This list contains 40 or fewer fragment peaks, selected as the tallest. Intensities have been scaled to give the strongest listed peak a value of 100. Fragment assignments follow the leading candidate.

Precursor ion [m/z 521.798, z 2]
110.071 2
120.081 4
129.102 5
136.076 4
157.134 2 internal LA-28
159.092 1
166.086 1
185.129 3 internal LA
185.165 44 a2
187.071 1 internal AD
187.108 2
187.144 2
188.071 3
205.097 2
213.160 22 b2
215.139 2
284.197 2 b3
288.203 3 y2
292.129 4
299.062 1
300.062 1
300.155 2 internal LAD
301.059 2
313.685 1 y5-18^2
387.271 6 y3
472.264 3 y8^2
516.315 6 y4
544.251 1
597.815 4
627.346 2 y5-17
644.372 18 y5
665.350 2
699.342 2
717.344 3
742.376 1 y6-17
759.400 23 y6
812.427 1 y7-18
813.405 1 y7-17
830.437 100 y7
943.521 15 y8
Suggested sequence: VLADQEVRL
Confidence: 99%
Intensity explained: 85%
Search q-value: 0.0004
Neutral mass: 1041.581 Da
Order taken from the database: R8-L9

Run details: The origin of the sample is Homo sapiens. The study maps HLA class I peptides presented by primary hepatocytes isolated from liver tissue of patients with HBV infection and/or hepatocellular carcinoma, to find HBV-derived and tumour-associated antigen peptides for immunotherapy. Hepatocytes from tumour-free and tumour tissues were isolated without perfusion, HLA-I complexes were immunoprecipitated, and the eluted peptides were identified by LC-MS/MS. The sample: extract: HLA-I bound peptides (immunoprecipitation). These are peptides measured without any protease digest. Acquisition: HCD on Orbitrap Fusion Lumos.